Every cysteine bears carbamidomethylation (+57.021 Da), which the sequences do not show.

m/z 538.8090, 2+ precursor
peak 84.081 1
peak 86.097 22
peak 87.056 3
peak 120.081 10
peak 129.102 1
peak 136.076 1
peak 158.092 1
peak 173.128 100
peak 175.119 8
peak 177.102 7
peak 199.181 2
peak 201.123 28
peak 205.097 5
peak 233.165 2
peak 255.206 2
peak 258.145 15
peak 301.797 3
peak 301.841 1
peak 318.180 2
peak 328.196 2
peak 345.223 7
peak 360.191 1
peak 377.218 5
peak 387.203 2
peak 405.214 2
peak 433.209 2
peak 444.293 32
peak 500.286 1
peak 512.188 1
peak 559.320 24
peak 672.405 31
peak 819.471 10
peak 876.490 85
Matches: {"SLGFLDVGLR": "99%"}
Modified residues: none
Share of listed intensity explained: 95%
Bond coverage: 7 of 9
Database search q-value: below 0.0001
Protein: N-acetyltransferase domain-containing protein (SMACR_07665, A0A8S8ZBR6)
Observed mass: 1075.603 Da
Stretches of unproven order: S1-L2, G8-L9
Peak assignments: imm L/I 86.097, imm F 120.081, y1-NH3 158.092, a2 173.128, y1 175.119, int GF-CO 177.102, b2 201.123, int GF 205.097, b3 258.145, int LGF 318.180, y3-NH3 328.196, y3 345.223, a4 377.218, b4-H2O 387.203, b4 405.214, int GFLD 433.209, y4 444.293, b5-H2O 500.286, y5 559.320, y6 672.405, y7 819.471, y8 876.490

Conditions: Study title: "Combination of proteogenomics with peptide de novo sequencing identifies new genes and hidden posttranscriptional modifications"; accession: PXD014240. The biological material was derived from Sordaria macrospora. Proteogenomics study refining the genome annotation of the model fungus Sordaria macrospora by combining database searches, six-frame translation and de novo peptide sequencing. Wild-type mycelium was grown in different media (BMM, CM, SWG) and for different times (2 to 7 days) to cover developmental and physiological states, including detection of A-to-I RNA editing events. Conditions of this sample: strain: R19027 (wild type); genotype: wild type; genome: PRJNA391581; material: mycelium; time: 7 days; medium: BMM liquid medium; method: trypsin digestion, pH 8. Proteins were cut into peptides with trypsin.